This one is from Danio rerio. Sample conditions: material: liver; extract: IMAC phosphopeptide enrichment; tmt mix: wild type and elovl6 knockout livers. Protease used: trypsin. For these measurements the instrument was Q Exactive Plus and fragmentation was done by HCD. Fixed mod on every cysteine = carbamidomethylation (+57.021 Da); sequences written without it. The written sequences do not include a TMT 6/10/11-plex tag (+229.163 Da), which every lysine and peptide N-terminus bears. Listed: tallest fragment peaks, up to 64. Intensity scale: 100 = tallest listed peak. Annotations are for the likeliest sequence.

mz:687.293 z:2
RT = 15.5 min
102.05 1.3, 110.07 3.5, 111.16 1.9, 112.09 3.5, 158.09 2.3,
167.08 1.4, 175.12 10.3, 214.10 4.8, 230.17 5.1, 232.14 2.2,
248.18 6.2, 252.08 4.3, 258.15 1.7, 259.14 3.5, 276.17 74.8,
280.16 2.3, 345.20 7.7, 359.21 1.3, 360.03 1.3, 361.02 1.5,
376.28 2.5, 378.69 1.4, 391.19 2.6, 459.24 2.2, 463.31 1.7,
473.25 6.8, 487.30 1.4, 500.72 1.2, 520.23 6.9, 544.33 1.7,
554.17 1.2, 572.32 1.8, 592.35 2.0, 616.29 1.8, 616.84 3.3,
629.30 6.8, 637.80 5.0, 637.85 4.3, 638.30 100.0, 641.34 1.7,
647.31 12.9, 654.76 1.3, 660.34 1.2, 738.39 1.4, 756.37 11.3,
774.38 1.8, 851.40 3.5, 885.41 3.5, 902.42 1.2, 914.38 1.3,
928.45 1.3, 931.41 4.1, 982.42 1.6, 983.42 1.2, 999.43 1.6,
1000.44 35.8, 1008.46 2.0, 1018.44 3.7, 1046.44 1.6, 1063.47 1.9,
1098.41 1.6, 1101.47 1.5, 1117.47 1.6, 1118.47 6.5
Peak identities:
102.05	imm. E
112.09	imm. R-NH3
158.09	y1-NH3
175.12	y1
230.17	intact tag
258.15	y2-H2O
259.14	y2-NH3
276.17	y2
345.20	b1
391.19	y3
459.24	b2
520.23	y4
544.33	a3
572.32	b3
638.30	precursor-H3PO4^2+
641.34	b4-H3PO4
756.37	b5-H3PO4
885.41	b6-H3PO4
931.41	y8-H3PO4
1000.44	b7-H3PO4
1098.41	b7
Shortlist:
- DNLS(ph)DEDTR: 99%
Calculated monoisotopic mass: 1372.5711 Da; Backbone bonds with an ion: 7 of 8; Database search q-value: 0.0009; Neutral mass: 1372.571 Da